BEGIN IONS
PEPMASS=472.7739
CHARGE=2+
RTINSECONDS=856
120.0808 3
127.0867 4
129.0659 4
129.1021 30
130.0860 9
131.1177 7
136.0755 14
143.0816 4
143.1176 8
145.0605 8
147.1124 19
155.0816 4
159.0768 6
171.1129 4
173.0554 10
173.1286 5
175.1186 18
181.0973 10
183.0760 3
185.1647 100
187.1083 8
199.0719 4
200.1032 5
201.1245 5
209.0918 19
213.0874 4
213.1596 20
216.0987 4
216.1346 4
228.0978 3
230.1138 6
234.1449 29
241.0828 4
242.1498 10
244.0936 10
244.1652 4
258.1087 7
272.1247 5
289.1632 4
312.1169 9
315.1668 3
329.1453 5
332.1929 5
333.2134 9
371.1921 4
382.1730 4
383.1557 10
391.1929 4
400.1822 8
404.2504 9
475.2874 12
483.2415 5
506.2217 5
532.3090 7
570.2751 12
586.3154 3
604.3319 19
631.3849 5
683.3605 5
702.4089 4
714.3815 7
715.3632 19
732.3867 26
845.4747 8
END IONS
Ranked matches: {"VLQEAAVSK": "very high"}
Mods: none; Formula: C41H73N11O14; Theoretical neutral mass: 943.5338 Da; Precursor error: -0.6 ppm; Share of listed intensity explained: 62%; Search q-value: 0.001
What each peak is:
| m/z | ion |
|---|---|
| 129.1021 | y(1)-H2O |
| 130.0860 | y(1)-NH3 |
| 143.0816 | int. AA |
| 143.1176 | int. AV-CO |
| 147.1124 | y(1) |
| 171.1129 | int. AV |
| 185.1647 | a(2) |
| 187.1083 | int. VS |
| 213.1596 | b(2) |
| 216.1346 | y(2)-H2O |
| 230.1138 | int. QE-CO |
| 234.1449 | y(2) |
| 242.1498 | int. LQ |
| 258.1087 | int. QE |
| 272.1247 | int. EAA |
| 329.1453 | int. QEA |
| 333.2134 | y(3) |
| 371.1921 | int. LQE |
| 400.1822 | int. QEAA |
| 404.2504 | y(4) |
| 475.2874 | y(5) |
| 586.3154 | y(6)-H2O |
| 604.3319 | y(6) |
| 714.3815 | y(7)-H2O |
| 715.3632 | y(7)-NH3 |
| 732.3867 | y(7) |
| 845.4747 | y(8) |
Apparently also in the isolation window: EPGSTGAMISGHGGR/3 at m/z 471.89, with y(1) 175.1186, y(3) 289.1632, y(5) 483.2415, y(6) 570.2751, y(7) 683.3605

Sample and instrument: Proteolytic enzyme: trypsin. Instrument: Q Exactive HF, HCD.